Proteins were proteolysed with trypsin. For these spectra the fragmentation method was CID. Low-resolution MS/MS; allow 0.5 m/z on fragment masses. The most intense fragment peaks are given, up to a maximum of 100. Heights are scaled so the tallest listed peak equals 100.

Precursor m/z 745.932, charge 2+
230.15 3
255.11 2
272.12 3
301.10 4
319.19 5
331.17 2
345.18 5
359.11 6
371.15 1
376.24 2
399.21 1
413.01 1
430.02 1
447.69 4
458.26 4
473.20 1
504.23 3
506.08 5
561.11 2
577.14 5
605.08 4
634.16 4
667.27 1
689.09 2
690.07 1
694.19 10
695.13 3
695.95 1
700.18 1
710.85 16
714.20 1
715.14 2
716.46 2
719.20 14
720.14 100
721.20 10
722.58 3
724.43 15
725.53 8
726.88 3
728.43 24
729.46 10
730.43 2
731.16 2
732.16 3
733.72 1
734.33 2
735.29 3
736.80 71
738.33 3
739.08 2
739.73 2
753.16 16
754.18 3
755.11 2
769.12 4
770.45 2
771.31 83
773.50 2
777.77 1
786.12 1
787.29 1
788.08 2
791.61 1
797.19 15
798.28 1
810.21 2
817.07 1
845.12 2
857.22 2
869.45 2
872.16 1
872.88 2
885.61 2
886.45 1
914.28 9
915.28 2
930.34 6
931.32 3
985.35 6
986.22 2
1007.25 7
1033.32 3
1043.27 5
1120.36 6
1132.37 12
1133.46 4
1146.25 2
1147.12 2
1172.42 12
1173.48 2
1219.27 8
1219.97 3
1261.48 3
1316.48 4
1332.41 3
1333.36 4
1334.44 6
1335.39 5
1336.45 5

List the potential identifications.
[+229.1629]-EFAGYPLLVPR (99%)

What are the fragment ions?
736.80 (parent-H2O 2+); 797.19 (b5); 1132.37 (y10); 694.19 (y6); 914.28 (y8); 1007.25 (b7); 359.11 (b1); 985.35 (y9); 1120.36 (b8); 577.14 (b3); 506.08 (b2); 769.12 (a5); 634.16 (b4); 1316.48 (b10); 1133.46 (y10 13C); 695.13 (y6 13C); 857.22 (y7); 915.28 (y8 13C); 986.22 (y9 13C); 798.28 (b5 13C)

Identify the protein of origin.
Protein phosphatase 1 regulatory subunit 29 (Elfn2, Q68FM6), residues 220 to 230.